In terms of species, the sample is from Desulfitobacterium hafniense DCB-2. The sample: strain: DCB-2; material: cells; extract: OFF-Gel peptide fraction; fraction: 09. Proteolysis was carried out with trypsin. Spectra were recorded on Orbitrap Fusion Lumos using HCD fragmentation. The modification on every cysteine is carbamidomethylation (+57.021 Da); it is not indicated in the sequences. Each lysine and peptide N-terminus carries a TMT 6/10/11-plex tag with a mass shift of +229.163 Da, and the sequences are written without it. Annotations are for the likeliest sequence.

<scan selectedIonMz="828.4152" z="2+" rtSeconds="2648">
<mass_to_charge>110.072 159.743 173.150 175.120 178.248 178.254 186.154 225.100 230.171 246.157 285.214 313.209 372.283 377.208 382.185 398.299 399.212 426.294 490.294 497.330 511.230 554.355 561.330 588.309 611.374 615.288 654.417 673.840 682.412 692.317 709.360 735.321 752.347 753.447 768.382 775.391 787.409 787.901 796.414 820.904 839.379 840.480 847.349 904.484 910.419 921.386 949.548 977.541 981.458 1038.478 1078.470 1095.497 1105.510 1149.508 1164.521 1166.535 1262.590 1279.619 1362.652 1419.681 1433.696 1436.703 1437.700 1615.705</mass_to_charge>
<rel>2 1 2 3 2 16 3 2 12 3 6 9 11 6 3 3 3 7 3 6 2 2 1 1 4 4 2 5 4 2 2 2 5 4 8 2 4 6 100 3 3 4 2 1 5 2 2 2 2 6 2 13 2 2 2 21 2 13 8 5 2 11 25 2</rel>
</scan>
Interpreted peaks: 110.072 = immonium H, 175.120 = y1, 230.171 = whole tag, 246.157 = y2, 377.208 = b1, 382.185 = y3-NH3, 399.212 = y3, 426.294 = b2-CH4SO, 490.294 = b2, 497.330 = b3-CH4SO, 511.230 = y4-NH3, 554.355 = b4-CH4SO, 561.330 = b3, 611.374 = b5-CH4SO, 615.288 = y5, 682.412 = b6-CH4SO, 735.321 = y6-NH3, 752.347 = y6, 753.447 = b7-CH4SO, 796.414 = prec-CH4SO²⁺, 839.379 = y7, 840.480 = b8-CH4SO, 904.484 = b8, 910.419 = y8, 977.541 = b9-CH4SO, 981.458 = y9, 1038.478 = y10, 1078.470 = y11-NH3, 1095.497 = y11, 1149.508 = y12-NH3, 1166.535 = y12, 1262.590 = y13-NH3, 1279.619 = y13
Call: M[Oxidation]IAGGAASHSEH[Oxidation]AR
Reliability: very likely
Bond coverage: 12 of 13 | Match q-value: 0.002 | Taxon: Desulfitobacterium hafniense | Order not shown by the fragments: S10-E11